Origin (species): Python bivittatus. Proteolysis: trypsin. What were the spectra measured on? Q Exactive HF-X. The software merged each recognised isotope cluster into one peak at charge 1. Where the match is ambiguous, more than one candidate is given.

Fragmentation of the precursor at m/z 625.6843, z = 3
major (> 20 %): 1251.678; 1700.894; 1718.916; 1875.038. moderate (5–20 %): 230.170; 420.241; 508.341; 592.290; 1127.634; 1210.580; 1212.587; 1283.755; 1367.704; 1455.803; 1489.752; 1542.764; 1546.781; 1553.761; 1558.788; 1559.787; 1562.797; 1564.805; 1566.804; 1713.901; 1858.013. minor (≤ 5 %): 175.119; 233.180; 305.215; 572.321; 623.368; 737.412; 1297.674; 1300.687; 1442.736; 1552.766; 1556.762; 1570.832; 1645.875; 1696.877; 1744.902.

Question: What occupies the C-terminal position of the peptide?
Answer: Lysine [K].

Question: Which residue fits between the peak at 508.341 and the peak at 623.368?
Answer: The residue mass of aspartate (D) is 115.027, which matches the gap of 115.027.

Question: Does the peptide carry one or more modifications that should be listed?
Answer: Yes. Modification(s): a TMTpro tag on the N-terminus, a TMTpro tag on K4 and a TMTpro tag on K9.

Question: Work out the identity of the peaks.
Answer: {"305.215": "intact tag", "420.241": "b1", "508.341": "y2", "592.290": "b3", "623.368": "y3", "737.412": "y4", "1283.755": "y6", "1367.704": "b7", "1455.803": "y8", "1875.038": "parent"}

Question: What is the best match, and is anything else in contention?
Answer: [TMTpro]-DGDK[TMTpro]NNDGK[TMTpro]
Conf.: 99%

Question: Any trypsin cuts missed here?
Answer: 1, after K4.

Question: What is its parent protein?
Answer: Calglandulin (TNNC1, A0A9F2R9L1), residues 139 to 147.